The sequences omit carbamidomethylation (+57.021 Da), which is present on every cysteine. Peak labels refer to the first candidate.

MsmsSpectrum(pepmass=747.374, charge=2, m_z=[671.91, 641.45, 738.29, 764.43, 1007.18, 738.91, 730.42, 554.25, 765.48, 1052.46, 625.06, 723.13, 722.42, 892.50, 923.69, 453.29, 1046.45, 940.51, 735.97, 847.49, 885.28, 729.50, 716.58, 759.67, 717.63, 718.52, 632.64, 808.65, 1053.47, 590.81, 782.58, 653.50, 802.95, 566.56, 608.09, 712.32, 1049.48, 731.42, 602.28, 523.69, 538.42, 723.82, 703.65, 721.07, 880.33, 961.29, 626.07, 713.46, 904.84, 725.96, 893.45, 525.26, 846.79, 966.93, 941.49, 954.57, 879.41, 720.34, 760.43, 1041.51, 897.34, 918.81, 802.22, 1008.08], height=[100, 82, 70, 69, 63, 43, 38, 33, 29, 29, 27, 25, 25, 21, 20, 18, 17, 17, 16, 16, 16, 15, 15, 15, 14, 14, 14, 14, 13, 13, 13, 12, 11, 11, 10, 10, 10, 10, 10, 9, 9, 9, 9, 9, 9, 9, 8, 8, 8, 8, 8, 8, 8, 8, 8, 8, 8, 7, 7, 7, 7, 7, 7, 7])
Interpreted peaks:
mz,ion
453.29,y3 +YDR
554.25,y4 +T
764.43,y6 +PI
892.50,y7 +Q
1052.46,y8 +C
590.81,y9++ +Q
641.45,y10++ +T
602.28,b5
730.42,b6 +Q
940.51,b8 +PI
1041.51,b9 +T
712.32,b6-H2O
738.29,prec-H2O++
731.42,b6 isotope
765.48,y6 isotope
893.45,y7 isotope
941.49,b8 isotope
1053.47,y8 isotope
Plausible peptides:
1. VLTQCQPITYDR	0.99
PTMs: only the fixed ones | Matched intensity: 40% | Cleavages seen: 7 of 11 | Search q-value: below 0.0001 | Measured neutral mass: 1492.733 Da | Residues the ladder does not order: V1-L2, P7-I8, Y10-R12

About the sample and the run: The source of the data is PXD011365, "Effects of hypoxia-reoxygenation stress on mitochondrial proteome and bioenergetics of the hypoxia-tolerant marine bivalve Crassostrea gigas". In terms of species, the sample is from Magallana gigas. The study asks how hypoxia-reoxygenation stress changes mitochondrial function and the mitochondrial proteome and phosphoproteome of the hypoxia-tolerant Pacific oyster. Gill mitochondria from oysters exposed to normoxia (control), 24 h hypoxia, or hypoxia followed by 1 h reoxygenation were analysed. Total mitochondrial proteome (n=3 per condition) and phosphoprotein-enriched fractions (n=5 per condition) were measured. Sample conditions: material: gill mitochondria; extract: phosphoprotein-enriched mitochondrial proteins. Protein cleavage by trypsin. Fragment m/z values are accurate only to about 0.5.